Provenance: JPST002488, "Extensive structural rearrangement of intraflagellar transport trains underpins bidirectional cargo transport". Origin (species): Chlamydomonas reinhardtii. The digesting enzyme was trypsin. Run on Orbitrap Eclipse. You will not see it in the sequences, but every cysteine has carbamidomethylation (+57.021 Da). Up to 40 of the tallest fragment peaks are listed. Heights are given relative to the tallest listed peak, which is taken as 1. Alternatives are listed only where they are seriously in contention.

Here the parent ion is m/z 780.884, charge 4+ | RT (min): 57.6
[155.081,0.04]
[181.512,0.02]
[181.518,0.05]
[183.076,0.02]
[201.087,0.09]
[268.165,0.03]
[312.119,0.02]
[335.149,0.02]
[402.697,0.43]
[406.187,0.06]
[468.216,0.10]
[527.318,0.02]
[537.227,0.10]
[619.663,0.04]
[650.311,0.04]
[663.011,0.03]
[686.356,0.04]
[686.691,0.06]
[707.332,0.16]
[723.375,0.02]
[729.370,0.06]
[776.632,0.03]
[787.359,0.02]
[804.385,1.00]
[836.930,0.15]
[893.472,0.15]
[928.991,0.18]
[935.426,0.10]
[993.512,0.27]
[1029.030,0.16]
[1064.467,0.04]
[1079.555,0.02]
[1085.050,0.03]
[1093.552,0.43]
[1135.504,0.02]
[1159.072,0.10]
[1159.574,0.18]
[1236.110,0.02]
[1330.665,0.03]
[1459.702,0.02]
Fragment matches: 335.149 (y2 +CR), 406.187 (y3 +A), 537.227 (y4 +M), 650.311 (y5 +L), 707.332 (y6 +G), 804.385 (y7 +P), 402.697 (y7++), 935.426 (y8 +M), 468.216 (y8++), 1064.467 (y9 +E), 1135.504 (y10 +A), 527.318 (b5), 836.930 (b15++), 893.472 (b16++ +L), 928.991 (b17++ +A), 619.663 (b17+++), 993.512 (b18++ +E), 1029.030 (b19++ +A), 686.356 (b19+++), 1093.552 (b20++ +E), 729.370 (b20+++), 1159.072 (b21++ +M), 1236.110 (b23++ +PG), 787.359 (y7-NH3), 776.632 (parent-NH3++++), 155.081 (PG internal), 183.076 (AE-H2O internal), 201.087 (AE internal), 268.165 (PGL internal), 686.691 (b19+++ isotope), 1159.574 (b21++ isotope)
Best match: VKDIAEADFGRLEIDLAEAEMPGLMACR [0.90]
Modifications: only the fixed ones
Elemental formula: C133H218N36O44S3
Calculated mass: 3119.5090 Da
Matched intensity: 94%
Bonds covered: 13 of 27
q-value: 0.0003
Measured neutral mass: 3119.507 Da